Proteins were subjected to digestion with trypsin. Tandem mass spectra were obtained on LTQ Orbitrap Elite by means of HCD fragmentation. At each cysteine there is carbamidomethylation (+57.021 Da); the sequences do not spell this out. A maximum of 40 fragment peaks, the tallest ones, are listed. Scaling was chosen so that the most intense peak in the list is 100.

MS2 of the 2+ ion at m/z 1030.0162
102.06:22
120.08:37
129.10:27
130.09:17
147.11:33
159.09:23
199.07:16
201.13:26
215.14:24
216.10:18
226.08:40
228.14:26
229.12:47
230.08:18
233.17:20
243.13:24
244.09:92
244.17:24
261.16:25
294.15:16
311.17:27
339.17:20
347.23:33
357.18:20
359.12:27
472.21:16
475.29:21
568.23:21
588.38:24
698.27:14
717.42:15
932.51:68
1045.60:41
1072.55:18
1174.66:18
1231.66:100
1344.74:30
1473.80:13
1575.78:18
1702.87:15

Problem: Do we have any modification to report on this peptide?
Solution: No modifications to list.

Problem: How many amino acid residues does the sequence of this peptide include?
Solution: 18 residues long.

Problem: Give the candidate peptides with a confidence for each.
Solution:
* ENINDELGEISQELQSLK [high]

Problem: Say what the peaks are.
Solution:
102.06 → a1
129.10 → y1-H2O
130.09 → y1-NH3
147.11 → y1
201.13 → int(IS)
215.14 → int(EL-CO)
216.10 → a2
226.08 → b2-H2O
228.14 → int(NI)
230.08 → int(ND)
243.13 → int(EL)
244.09 → b2
339.17 → b3-H2O
347.23 → y3
357.18 → b3
359.12 → int(NDE)
472.21 → int(INDE)
475.29 → y4
568.23 → b5-H2O
588.38 → y5
698.27 → b6-NH3
717.42 → y6
932.51 → y8
1045.60 → y9
1231.66 → y11
1344.74 → y12
1473.80 → y13
1702.87 → y15